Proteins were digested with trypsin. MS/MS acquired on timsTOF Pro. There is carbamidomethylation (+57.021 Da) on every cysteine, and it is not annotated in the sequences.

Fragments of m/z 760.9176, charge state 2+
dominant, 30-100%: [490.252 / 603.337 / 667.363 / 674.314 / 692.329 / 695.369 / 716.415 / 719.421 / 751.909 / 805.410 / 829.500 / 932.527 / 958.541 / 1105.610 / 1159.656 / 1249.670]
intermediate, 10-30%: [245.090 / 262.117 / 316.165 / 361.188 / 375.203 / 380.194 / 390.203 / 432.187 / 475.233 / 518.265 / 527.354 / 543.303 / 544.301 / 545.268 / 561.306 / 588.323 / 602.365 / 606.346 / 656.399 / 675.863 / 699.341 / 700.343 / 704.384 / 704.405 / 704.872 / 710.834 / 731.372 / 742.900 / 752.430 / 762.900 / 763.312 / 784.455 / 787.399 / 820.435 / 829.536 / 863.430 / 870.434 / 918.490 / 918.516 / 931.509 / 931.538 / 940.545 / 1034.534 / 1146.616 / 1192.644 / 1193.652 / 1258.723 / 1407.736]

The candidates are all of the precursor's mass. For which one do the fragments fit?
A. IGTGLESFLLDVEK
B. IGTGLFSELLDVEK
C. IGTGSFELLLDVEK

It's C: IGTGSFELLLDVEK. Matches among the b and y ions: 11 for A, 11 for B and 15 for C.

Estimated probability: 99%
Ion assignments:
| m/z | ion |
|---|---|
| 390.203 | internal-FEL |
| 490.252 | y4 |
| 544.301 | y9-H2O 2+ |
| 545.268 | b6-H2O |
| 588.323 | y10-NH3 2+ |
| 603.337 | y5 |
| 674.314 | b7-H2O |
| 675.863 | y12 2+ |
| 692.329 | b7 |
| 695.369 | y13-H2O 2+ |
| 704.384 | y13 2+ |
| 716.415 | y6 |
| 751.909 | p-H2O 2+ |
| 787.399 | b8-H2O |
| 805.410 | b8 |
| 829.500 | y7 |
| 918.490 | b9 |
| 940.545 | y8-H2O |
| 958.541 | y8 |
| 1105.610 | y9 |
| 1146.616 | b11 |
| 1192.644 | y10 |
| 1193.652 | y10 M+1 |
| 1249.670 | y11 |
| 1407.736 | y13 |
Likely also present: FNVNIFQEPLLGK, 2+, precursor 759.92. Ions: b2 262.117, b3 361.188, b4 475.233, y5 527.354, y6 656.399, y7 784.455